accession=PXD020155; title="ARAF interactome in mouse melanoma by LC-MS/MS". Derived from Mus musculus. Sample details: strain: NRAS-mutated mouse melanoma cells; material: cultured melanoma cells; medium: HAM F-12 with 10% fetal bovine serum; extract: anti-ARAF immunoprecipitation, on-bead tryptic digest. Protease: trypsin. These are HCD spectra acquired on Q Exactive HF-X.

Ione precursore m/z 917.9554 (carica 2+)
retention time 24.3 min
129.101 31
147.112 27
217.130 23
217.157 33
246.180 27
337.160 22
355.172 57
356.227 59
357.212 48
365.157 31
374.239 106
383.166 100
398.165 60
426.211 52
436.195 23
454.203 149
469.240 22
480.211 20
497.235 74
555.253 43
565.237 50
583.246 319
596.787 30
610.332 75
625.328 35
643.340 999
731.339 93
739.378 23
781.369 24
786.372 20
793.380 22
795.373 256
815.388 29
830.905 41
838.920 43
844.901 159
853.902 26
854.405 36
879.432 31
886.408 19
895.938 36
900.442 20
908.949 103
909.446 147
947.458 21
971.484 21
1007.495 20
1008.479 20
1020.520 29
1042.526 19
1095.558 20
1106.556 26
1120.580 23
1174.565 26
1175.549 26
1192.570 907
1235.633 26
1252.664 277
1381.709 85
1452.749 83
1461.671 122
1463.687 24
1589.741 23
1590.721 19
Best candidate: TGSHAEPLARGDPGDQVK
Match probability: 99%
Monoisotopic mass: 1833.8969 Da
Intensity explained: 90%
Bond coverage: 11 of 17
Protein match: Constitutive coactivator of PPAR-gamma-like protein 1 (FAM120A, Q6A0A9)
Residues: 483-500
Observed mass: 1833.896 Da
Identified fragments:
y1-H2O: 129.101
y1: 147.112
y2: 246.180
a4: 355.172
y3-H2O: 356.227
y3-NH3: 357.212
b4-H2O: 365.157
y3: 374.239
b4: 383.166
PGDQ internal: 398.165
a5: 426.211
b5-H2O: 436.195
b5: 454.203
PGDQV internal: 497.235
a6: 555.253
b6-H2O: 565.237
b6: 583.246
b12(2+): 596.787
PLARGD internal: 610.332
y6-H2O: 625.328
y6: 643.340
b15(2+): 731.339
b8: 793.380
b16(2+): 795.373
y8: 815.388
y16(2+): 838.920
b17(2+): 844.901
prec-H2O(2+): 908.949
prec-NH3(2+): 909.446
y9: 971.484
b10: 1020.520
y10: 1042.526
b12-H2O: 1174.565
b12-NH3: 1175.549
b12: 1192.570
y12-NH3: 1235.633
y12: 1252.664
y13: 1381.709
y14: 1452.749
b15: 1461.671
b16: 1589.741